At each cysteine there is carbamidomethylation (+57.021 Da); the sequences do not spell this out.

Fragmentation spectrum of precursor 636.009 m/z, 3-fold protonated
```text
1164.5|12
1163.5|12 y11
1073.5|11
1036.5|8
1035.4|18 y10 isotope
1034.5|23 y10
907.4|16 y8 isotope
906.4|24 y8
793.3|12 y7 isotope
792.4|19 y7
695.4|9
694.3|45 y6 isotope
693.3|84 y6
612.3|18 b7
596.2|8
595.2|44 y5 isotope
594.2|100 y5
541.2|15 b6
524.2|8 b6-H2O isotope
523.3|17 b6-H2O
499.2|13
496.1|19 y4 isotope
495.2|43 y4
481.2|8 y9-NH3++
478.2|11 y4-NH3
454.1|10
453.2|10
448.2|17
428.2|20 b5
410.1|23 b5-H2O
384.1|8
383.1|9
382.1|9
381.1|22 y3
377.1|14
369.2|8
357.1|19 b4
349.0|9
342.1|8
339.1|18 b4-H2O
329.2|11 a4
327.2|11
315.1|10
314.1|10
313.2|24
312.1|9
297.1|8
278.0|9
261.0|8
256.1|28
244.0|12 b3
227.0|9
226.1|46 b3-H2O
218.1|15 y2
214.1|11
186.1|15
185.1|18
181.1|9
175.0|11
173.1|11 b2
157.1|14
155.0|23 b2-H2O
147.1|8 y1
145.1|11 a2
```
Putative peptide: ATALALAMEGANVVVNYAK (0.99)
Modified residues: none | Molecular formula: C84H140N22O26S | Calculated monoisotopic mass: 1905.0030 Da | Bonds covered: 16 of 18 | Protein: 3-oxoacyl-[acyl-carrier-protein] reductase (Tery_3438, Q10YZ3) | Location: 28-46 | Species: Trichodesmium erythraeum | Measured neutral mass: 1905.005 Da

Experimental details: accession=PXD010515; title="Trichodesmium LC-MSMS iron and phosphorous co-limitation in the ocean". The sample was prepared from Trichodesmium erythraeum IMS101. Conditions of this sample: strain: IMS101. The protease here was trypsin. The data come from Orbitrap Fusion. Fragments were measured at unit resolution, so match them within 0.5 m/z.